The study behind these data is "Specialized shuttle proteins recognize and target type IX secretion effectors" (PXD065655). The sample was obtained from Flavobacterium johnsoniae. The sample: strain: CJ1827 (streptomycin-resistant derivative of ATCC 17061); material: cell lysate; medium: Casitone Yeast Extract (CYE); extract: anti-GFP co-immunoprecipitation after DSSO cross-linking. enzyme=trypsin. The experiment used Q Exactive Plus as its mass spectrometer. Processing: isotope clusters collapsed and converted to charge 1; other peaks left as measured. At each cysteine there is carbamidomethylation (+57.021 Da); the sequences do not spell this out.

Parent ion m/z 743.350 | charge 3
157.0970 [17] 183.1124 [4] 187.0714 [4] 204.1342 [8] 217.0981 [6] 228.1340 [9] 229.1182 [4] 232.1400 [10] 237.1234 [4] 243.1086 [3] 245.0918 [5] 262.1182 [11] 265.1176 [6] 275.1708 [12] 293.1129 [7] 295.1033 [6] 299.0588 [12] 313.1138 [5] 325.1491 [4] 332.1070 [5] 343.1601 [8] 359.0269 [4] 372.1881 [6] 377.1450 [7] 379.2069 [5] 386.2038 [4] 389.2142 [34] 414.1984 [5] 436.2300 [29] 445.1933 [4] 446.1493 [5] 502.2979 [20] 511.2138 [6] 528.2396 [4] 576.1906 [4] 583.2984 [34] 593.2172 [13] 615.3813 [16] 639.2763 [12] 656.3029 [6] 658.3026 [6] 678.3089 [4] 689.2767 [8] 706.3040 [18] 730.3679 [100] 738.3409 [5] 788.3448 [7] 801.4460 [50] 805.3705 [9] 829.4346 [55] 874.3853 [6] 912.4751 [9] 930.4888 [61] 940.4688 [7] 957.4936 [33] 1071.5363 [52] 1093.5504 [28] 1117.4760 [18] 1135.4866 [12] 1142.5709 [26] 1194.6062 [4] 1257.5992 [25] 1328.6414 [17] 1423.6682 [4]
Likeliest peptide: FNDTDIVS(fo)NTYEADLINAGK, moderate, 80%; alternatively FNDTDIVSNT(fo)YEADLINAGK, very weak, 5%
Protein: PKD domain containing protein (Fjoh_1123, A5FKW5) | Organism: Flavobacterium johnsoniae | Neutral mass: 2227.028 Da
What each peak is, assuming the first:
y2+: 204.1342
y3+: 275.1708
y4+: 389.2142
y5+: 502.2979
y6+: 615.3813
y8+: 801.4460
y9+: 930.4888
y10+: 1093.5504
y11+: 1194.6062
y13+: 1423.6682
b2+: 262.1182
b3+: 377.1450
b5+: 593.2172
b6+: 706.3040
b7+: 805.3705
b10+: 1135.4866
y4-NH3+: 372.1881
y9-H2O+: 912.4751
b2-NH3+: 245.0918
b5-NH3+: 576.1906
b6-NH3+: 689.2767
b7-NH3+: 788.3448
b10-H2O+: 1117.4760
a6+: 678.3089
int NAG: 243.1086
int DTD: 332.1070
int DTDI: 445.1933
int NDTD: 446.1493